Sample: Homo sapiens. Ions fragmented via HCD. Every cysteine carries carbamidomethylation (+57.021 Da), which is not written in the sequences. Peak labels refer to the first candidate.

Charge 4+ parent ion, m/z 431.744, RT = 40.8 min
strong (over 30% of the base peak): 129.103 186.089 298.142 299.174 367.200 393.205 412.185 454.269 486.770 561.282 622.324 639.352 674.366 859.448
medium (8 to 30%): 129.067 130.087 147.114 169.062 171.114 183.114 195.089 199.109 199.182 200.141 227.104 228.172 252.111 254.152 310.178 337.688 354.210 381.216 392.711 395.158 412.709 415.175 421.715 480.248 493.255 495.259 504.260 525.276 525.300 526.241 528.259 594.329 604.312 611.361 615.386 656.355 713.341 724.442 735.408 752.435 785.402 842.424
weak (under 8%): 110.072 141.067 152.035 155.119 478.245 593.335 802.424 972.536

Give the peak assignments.
110.072 [imm H] | 129.103 [y1-H2O] | 130.087 [y1-NH3] | 147.114 [y1] | 171.114 [int LG] | 186.089 [int AN] | 195.089 [int GH] | 199.109 [int PE-CO] | 227.104 [int PE] | 228.172 [b2] | 252.111 [int GHG] | 254.152 [b5-H2O^2] | 298.142 [int PEA] | 299.174 [int ANI] | 310.178 [y2] | 337.688 [y6^2] | 367.200 [y3] | 393.205 [y7-NH3^2] | 412.185 [int PEAN] | 415.175 [int GHGY] | 421.715 [y8-NH3^2] | 454.269 [b4] | 486.770 [y9^2] | 504.260 [y4] | 561.282 [y5] | 622.324 [b6-NH3] | 639.352 [b6] | 674.366 [y6] | 724.442 [a7] | 735.408 [b7-NH3] | 752.435 [b7] | 785.402 [y7-NH3] | 802.424 [y7] | 842.424 [y8-NH3] | 859.448 [y8] | 972.536 [y9]

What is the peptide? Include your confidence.
KVPEANILGQIGHGYK, probability 0.99

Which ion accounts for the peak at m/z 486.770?
m/z: 486.770 | Ion: y9^2 | Description: the last 9 residues (LGQIGHGYK), charge 2+

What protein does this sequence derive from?
Short/branched chain specific acyl-CoA dehydrogenase, mitochondrial (ACADSB, P45954), residues 269 to 284.

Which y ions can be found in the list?
y1, y2, y3, y4, y5, y6, y7, y8 and y9.

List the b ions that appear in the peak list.
b2, b4, b6 and b7.